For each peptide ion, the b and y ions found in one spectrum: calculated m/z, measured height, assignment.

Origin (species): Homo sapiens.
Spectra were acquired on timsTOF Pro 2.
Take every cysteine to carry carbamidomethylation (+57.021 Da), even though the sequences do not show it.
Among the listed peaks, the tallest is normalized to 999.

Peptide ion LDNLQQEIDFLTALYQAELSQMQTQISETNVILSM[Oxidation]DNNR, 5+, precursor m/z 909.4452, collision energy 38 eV
518.23	999	y4
665.27	214	y5
752.30	214	y6
865.38	357	y7
1077.54	660	y9
1216.58	357	b10
1329.67	196	b11
1614.84	178	b14

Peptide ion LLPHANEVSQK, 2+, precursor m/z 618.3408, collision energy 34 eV
275.17	391	y2
324.23	344	b3
362.20	682	y3
461.27	371	y4
461.29	533	b4
532.32	88	b5
590.31	196	y5
646.37	203	b6
704.36	560	y6
775.39	641	y7
775.41	432	b7
874.48	405	b8
912.45	358	y8
961.51	371	b9
1009.51	999	y9
1122.59	446	y10

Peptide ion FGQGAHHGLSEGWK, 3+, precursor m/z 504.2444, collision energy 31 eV
333.16	467	b3
390.21	321	y3
457.23	788	y8^2+
519.26	825	y4
525.76	779	y9^2+
561.28	403	y10^2+
589.79	578	y11^2+
606.29	119	y5
682.33	312	y13^2+
682.81	495	b13^2+
719.37	770	y6
735.33	92	b7
776.39	999	y7
792.35	110	b8
913.45	504	y8
1050.51	495	y9
1121.51	110	b11
1178.57	806	y11

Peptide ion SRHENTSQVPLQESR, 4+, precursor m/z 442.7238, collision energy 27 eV
262.15	270	y2
312.65	469	b5^2+
363.17	453	b6^2+
381.20	530	b3
391.19	276	y3
406.69	568	b7^2+
470.72	326	b8^2+
519.25	999	y4
520.25	822	b9^2+
624.28	204	b5
632.34	381	y5
725.33	160	b6
729.39	607	y6
812.36	386	b7
940.42	182	b8
1039.49	50	b9